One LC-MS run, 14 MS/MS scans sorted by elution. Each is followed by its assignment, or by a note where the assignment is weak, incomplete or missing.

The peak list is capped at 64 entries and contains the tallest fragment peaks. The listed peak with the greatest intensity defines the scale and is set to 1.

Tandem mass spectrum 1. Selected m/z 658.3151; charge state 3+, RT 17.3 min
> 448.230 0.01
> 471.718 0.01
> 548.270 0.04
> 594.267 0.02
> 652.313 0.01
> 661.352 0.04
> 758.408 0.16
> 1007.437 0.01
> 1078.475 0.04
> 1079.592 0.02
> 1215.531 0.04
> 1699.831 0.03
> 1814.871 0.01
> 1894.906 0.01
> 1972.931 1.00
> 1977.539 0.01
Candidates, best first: {"ASDGEYRDIAHPINSATR": "high, 90%"}
Molecular formula: C82H129N27O30
Precursor mass error: -8.3 ppm
Backbone bonds with an ion: 8 of 17
Order not fixed by the main ion series: A1-S2, G4-D8, N14-R18
Peak annotations: 548.270 = y5, 661.352 = y6, 758.408 = y7, 448.230 = y8^2, 1079.592 = y10, 1699.831 = y15, 1814.871 = y16, 1007.437 = b9, 1078.475 = b10, 1215.531 = b11, 652.313 = parent-H2O^3, 1972.931 = parent

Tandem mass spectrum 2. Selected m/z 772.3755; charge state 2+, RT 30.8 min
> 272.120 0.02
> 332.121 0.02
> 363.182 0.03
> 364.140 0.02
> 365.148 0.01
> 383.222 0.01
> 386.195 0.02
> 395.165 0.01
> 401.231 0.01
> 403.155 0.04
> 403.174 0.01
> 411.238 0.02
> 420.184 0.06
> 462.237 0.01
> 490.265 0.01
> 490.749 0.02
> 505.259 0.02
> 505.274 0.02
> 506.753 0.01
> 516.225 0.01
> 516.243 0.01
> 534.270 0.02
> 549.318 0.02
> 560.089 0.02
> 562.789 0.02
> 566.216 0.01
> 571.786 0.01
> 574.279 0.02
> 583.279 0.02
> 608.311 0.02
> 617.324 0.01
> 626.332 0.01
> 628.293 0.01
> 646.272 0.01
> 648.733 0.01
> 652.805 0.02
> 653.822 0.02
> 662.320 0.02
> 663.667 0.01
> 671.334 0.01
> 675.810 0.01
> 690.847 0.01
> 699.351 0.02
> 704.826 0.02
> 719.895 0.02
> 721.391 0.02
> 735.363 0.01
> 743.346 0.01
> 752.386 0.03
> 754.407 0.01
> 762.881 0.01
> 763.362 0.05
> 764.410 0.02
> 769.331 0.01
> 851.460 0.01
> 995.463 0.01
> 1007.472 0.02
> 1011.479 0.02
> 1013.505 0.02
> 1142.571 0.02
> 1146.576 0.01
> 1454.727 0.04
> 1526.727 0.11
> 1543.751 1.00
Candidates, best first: {"FGTNIC(+57.02)VNKFDTK": "high, 90%"}
Molecular formula: C68H106N18O21S
Precursor mass error: -8.8 ppm
Backbone bonds with an ion: 5 of 12
Order not fixed by the main ion series: F1-N4, N8-F10, D11-K13
Peak annotations: 363.182 = y3, 752.386 = y6, 851.460 = y7, 1011.479 = y8, 562.789 = y9^2, 420.184 = b4, 735.363 = y6-NH3, 403.155 = b4-NH3, 516.243 = b5-NH3, 763.362 = parent-H2O^2, 1543.751 = parent

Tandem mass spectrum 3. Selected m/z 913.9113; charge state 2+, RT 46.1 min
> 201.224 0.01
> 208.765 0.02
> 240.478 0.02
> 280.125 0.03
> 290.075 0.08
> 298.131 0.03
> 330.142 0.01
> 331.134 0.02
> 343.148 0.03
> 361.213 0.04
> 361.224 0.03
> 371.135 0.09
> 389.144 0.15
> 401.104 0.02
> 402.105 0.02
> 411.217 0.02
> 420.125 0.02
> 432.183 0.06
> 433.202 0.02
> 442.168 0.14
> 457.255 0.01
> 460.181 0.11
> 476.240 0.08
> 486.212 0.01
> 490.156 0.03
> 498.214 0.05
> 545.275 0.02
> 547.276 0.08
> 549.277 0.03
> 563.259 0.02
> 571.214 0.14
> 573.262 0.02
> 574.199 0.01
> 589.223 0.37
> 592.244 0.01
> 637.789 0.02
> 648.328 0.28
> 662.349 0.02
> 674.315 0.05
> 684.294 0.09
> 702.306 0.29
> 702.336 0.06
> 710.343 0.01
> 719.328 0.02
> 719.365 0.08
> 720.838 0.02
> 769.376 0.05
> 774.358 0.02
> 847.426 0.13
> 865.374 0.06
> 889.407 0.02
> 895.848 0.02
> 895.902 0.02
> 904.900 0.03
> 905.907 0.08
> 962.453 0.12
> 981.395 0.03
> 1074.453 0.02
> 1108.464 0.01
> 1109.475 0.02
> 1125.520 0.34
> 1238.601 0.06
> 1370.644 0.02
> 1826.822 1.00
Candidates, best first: {"EC(+57.02)VAEIYDQATADSVR": "very high, 99%"}
Molecular formula: C75H119N21O30S
Precursor mass error: -3.9 ppm
Backbone bonds with an ion: 12 of 15
Order not fixed by the main ion series: E1-C2, S14-R16
Peak annotations: 361.224 = y3, 476.240 = y4, 547.276 = y5, 648.328 = y6, 719.365 = y7, 847.426 = y8, 962.453 = y9, 1125.520 = y10, 563.259 = y10^2, 1238.601 = y11, 769.376 = y14^2, 389.144 = b3, 460.181 = b4, 589.223 = b5, 702.306 = b6, 865.374 = b7, 1108.464 = b9, 702.336 = y7-NH3, 371.135 = b3-H2O, 442.168 = b4-H2O, 571.214 = b5-H2O, 684.294 = b6-H2O, 674.315 = a6, 904.900 = parent-H2O^2, 1826.822 = parent, 1109.475 = b9 isotope

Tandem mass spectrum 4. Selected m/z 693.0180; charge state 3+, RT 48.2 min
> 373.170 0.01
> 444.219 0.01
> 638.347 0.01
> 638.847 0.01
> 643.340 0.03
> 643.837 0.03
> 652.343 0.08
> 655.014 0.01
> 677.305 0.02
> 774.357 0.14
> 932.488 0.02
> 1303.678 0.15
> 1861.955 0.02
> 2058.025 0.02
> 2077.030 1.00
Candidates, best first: {"DVGTLKDFADKLPGSEEQK": "low, 60%", "something else": "low, 40%"}
Peak annotations: 677.305 = y6, 774.357 = y7, 444.219 = y8^2, 373.170 = b4, 1303.678 = b12, 652.343 = b12^2, 643.340 = b12-H2O^2, 2077.030 = parent, 643.837 = b12-H2O^2 isotope

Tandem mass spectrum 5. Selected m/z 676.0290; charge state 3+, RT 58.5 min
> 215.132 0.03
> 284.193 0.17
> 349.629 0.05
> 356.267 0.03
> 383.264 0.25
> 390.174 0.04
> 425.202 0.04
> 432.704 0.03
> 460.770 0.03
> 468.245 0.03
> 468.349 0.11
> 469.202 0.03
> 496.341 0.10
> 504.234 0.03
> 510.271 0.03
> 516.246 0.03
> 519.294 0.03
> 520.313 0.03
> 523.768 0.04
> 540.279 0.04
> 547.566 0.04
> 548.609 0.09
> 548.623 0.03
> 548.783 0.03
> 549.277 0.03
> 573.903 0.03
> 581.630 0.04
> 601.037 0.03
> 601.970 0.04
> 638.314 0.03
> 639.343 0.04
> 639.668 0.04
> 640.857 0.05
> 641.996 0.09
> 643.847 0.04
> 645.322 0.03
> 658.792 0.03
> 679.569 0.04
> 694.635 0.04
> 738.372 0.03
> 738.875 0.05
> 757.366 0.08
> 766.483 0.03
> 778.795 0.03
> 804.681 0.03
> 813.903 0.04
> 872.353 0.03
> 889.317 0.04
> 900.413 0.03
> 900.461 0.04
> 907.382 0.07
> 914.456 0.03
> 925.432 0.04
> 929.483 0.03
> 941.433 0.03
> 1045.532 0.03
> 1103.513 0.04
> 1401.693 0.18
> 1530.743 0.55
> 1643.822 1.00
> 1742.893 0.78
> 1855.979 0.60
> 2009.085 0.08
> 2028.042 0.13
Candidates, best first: {"GIIVIEDNKPDAIELMQK": "high, 90%"}
Molecular formula: C89H152N22O29S
Precursor mass error: -8.1 ppm
Backbone bonds with an ion: 6 of 17
Order not fixed by the main ion series: G1-I2, D7-E14, L15-K18
Peak annotations: 519.294 = y4, 1401.693 = y12, 1530.743 = y13, 1643.822 = y14, 1742.893 = y15, 1855.979 = y16, 284.193 = b3, 383.264 = b4, 757.366 = y13-NH3^2, 813.903 = y14-NH3^2

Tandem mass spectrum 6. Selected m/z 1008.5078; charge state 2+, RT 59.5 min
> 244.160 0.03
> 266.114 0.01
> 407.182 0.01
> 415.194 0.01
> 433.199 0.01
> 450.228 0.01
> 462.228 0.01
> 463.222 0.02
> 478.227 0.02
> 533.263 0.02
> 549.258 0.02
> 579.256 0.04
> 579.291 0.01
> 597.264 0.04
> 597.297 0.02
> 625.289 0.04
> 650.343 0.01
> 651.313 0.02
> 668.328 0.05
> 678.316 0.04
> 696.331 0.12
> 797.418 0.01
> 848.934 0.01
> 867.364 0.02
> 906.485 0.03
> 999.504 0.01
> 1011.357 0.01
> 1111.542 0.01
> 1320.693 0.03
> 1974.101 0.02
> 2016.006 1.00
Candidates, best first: {"VGYSAFAPLPESFYKDPK": "high, 90%"}
Molecular formula: C97H138N20O27
Precursor mass error: -1.5 ppm
Backbone bonds with an ion: 7 of 17
Order not fixed by the main ion series: V1-Y3, S4-A5, P8-L9, P10-S12, Y14-K18
Peak annotations: 650.343 = y5, 797.418 = y6, 1320.693 = y11, 848.934 = y15^2, 478.227 = b5, 625.289 = b6, 696.331 = b7, 906.485 = b9, 678.316 = b7-H2O, 999.504 = parent-H2O^2, 2016.006 = parent

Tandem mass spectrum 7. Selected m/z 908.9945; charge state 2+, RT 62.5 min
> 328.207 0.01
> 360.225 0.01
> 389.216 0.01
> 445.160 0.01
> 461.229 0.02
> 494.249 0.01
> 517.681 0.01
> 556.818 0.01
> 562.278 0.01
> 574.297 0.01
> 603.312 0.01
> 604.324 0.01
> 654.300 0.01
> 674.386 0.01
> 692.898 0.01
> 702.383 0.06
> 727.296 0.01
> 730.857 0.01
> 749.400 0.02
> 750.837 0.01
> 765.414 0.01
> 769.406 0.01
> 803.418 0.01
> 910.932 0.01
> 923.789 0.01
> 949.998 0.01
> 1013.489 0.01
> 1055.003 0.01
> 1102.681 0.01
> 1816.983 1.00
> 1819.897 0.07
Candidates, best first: {"(-17.03)-QLAGIHVLQAGAITQGEK": "low, 60%", "something else": "low, 40%"}
Peak annotations: 461.229 = y4, 562.278 = y5, 803.418 = y8, 702.383 = b7, 1816.983 = parent

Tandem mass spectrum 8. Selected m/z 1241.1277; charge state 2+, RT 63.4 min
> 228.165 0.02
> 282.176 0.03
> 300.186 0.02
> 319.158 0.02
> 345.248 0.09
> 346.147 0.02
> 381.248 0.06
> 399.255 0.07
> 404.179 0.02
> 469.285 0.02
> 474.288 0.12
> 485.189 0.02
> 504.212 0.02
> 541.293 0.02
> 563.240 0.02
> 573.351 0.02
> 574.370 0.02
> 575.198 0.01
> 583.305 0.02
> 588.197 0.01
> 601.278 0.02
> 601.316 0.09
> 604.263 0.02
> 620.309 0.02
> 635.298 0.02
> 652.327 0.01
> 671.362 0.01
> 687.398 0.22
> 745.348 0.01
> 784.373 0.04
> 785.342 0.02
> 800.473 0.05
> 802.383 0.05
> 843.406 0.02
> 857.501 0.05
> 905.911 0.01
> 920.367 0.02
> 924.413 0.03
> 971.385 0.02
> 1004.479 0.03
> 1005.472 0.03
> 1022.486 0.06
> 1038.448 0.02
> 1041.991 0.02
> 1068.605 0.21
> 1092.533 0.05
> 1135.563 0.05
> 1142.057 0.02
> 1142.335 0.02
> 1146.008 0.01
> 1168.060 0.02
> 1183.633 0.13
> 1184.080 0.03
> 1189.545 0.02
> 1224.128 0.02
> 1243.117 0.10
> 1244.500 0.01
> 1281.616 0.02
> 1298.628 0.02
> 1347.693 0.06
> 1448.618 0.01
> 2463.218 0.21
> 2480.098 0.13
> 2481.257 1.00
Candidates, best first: {"VVTVSDSNGYIYDPNGINVEVVK": "very high, 99%"}
Molecular formula: C110H173N27O38
Precursor mass error: -1.1 ppm
Backbone bonds with an ion: 15 of 22
Order not fixed by the main ion series: S5-D6, S7-N8, G9-Y10, P14-N15, V21-K23
Peak annotations: 345.248 = y3, 474.288 = y4, 573.351 = y5, 687.398 = y6, 800.473 = y7, 857.501 = y8, 1068.605 = y10, 1183.633 = y11, 1041.991 = y19^2, 1142.057 = y21^2, 300.186 = b3, 399.255 = b4, 601.316 = b6, 802.383 = b8, 1022.486 = b10, 1135.563 = b11, 1298.628 = b12, 282.176 = b3-H2O, 381.248 = b4-H2O, 583.305 = b6-H2O, 784.373 = b8-H2O, 1004.479 = b10-H2O, 1005.472 = b10-NH3, 1281.616 = b12-NH3

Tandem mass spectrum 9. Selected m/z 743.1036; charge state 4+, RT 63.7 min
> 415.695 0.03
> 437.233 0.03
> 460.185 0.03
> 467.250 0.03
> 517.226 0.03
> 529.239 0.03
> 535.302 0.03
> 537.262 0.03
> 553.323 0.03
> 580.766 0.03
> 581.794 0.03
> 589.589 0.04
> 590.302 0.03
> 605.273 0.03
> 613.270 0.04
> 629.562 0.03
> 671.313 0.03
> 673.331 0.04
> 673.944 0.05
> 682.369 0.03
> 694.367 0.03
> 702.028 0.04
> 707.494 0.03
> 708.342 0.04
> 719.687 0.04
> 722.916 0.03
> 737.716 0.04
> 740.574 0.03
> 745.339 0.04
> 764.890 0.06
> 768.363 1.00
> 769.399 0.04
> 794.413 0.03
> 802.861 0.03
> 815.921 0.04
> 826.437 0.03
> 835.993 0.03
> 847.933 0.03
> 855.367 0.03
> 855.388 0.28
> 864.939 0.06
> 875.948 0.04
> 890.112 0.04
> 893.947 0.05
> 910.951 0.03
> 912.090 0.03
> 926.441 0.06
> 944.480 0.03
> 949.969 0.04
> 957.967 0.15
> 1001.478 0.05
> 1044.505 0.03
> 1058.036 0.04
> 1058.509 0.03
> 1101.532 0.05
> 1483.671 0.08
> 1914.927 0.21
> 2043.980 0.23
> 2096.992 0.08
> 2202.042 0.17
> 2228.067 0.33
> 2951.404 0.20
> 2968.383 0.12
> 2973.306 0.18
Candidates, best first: {"EAWDKLTDAQKELVTGEEASPEYFGR": "high, 90%"}
Molecular formula: C131H197N33O46
Precursor mass error: -8.0 ppm
Backbone bonds with an ion: 8 of 25
Order not fixed by the main ion series: E1-E12, V14-T15, G16-E17, E22-R26
Peak annotations: 671.313 = y5, 768.363 = y6, 855.388 = y7, 926.441 = y8, 708.342 = b12^2, 764.890 = b13^2, 864.939 = b15^2, 1914.927 = b17, 957.967 = b17^2, 2043.980 = b18, 1058.036 = b19^2, 2202.042 = b20, 1101.532 = b20^2, 613.270 = b5-NH3, 2096.992 = b19-H2O

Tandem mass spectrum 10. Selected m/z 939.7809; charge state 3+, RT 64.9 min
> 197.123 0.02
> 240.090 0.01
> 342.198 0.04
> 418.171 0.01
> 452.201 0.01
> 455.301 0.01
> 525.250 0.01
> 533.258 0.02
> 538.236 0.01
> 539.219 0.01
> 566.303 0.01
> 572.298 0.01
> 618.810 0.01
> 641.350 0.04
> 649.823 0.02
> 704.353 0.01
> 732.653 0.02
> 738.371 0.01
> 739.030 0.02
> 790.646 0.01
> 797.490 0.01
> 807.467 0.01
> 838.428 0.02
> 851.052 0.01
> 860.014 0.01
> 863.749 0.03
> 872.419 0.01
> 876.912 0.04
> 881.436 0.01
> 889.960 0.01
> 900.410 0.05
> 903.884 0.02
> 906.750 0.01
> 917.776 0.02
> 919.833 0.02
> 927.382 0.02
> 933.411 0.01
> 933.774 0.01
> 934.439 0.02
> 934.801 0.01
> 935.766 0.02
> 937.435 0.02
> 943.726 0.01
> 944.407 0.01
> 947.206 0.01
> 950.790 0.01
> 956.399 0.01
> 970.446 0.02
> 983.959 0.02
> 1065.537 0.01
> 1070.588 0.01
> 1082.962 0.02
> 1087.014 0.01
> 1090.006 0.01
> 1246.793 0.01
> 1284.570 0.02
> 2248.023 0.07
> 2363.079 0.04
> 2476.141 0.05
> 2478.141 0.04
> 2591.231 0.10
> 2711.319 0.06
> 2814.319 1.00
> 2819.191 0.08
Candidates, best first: {"VEILDAGDDQGDPEKAVNAYNDLIDK": "low, 60%", "something else": "low, 40%"}
Peak annotations: 1065.537 = y9, 533.258 = y9^2, 881.436 = y16^2, 2248.023 = y21, 2363.079 = y22, 2476.141 = y23, 863.749 = y24^3, 342.198 = b3, 641.350 = b6, 876.912 = b17^2, 934.439 = y8-NH3, 738.371 = y13-NH3^2, 872.419 = y16-H2O^2, 933.774 = parent-H2O^3

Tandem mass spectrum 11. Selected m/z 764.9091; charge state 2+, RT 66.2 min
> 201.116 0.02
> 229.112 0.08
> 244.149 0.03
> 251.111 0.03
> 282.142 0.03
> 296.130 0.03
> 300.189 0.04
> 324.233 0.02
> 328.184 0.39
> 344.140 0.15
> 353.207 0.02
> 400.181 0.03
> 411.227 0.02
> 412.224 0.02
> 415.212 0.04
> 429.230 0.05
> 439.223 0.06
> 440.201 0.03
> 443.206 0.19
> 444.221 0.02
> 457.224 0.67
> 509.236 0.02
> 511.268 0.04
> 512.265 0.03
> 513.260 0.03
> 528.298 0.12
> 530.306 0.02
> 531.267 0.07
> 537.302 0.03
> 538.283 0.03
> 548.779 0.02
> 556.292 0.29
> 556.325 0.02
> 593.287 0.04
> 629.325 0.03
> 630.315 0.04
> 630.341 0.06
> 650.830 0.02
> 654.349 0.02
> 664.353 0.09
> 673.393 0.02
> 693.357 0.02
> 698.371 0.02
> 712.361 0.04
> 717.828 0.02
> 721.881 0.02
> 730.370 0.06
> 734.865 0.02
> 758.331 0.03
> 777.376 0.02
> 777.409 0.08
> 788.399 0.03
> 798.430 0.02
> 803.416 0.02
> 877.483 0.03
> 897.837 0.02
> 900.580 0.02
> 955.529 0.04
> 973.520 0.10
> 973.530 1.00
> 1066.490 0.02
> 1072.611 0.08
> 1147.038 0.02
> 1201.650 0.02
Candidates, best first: {"IDVEVPVFVEGTPK": "high, 90%"}
Molecular formula: C71H113N15O22
Precursor mass error: -9.7 ppm
Backbone bonds with an ion: 7 of 13
Order not fixed by the main ion series: I1-D2, P6-V7, E10-K14
Peak annotations: 531.267 = y5, 630.341 = y6, 777.409 = y7, 973.530 = y9, 1072.611 = y10, 1201.650 = y11, 229.112 = b2, 328.184 = b3, 457.224 = b4, 556.292 = b5, 513.260 = y5-H2O, 955.529 = y9-H2O, 528.298 = y10-NH3^2, 439.223 = b4-H2O, 538.283 = b5-H2O, 300.189 = a3, 429.230 = a4, 344.140 = internal DVE, 629.325 = internal PVFVEG

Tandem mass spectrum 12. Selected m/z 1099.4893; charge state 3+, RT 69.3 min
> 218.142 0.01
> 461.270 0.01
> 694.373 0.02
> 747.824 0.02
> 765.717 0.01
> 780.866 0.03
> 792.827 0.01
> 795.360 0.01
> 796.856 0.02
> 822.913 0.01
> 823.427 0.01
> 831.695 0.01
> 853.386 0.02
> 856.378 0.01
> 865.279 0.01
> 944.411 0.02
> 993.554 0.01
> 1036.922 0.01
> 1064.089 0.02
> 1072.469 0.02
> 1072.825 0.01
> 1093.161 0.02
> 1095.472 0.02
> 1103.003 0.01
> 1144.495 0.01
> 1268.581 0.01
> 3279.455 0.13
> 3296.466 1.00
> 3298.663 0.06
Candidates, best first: {"TADDSRNEFVNGDAVFYQNGSWEYAELAK": "low, 60%", "something else": "low, 40%"}
Peak annotations: 694.373 = y6, 823.427 = y7, 853.386 = y14^2, 1072.469 = b19^2, 1144.495 = b21^2, 3296.466 = parent

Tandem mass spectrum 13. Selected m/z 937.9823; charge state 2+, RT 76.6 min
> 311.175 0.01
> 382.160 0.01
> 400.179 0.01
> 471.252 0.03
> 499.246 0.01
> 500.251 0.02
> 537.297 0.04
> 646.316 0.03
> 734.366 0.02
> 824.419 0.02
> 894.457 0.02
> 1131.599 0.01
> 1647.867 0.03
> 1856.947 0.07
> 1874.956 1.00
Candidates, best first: {"EVGNVFVHVLEDAGVYK": "high, 90%"}
Molecular formula: C86H131N21O26
Precursor mass error: -3.9 ppm
Backbone bonds with an ion: 5 of 16
Order not fixed by the main ion series: E1-N4, V7-V9, L10-D12, A13-K17
Peak annotations: 537.297 = y5, 894.457 = y8, 400.179 = b4, 499.246 = b5, 646.316 = b6, 471.252 = a5, 1874.956 = parent

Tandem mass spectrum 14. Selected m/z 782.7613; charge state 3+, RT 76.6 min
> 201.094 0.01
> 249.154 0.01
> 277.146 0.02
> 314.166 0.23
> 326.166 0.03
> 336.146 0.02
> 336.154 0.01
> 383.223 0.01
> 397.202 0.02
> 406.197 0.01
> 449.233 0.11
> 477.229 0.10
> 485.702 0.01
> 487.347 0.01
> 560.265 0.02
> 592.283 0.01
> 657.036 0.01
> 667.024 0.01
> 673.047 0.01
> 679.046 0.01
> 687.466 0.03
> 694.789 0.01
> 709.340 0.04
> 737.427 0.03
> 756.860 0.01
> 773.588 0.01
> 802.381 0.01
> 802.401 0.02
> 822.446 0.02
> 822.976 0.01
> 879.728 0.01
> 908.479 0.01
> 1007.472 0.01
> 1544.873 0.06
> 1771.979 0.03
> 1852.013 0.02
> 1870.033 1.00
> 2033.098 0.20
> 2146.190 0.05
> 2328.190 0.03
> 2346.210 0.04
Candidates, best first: {"AELYPEVAPNTVNNFISLVKK": "high, 90%"}
Molecular formula: C108H172N26O32
Precursor mass error: -0.4 ppm
Backbone bonds with an ion: 6 of 20
Order not fixed by the main ion series: A1-E2, P5-V7, P9-F15, I16-K21
Peak annotations: 687.466 = y6, 737.427 = y13^2, 1544.873 = y14, 1870.033 = y17, 2033.098 = y18, 2146.190 = y19, 314.166 = b3, 477.229 = b4, 802.401 = b7, 1852.013 = y17-H2O, 406.197 = internal ELY

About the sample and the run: Digested with trypsin.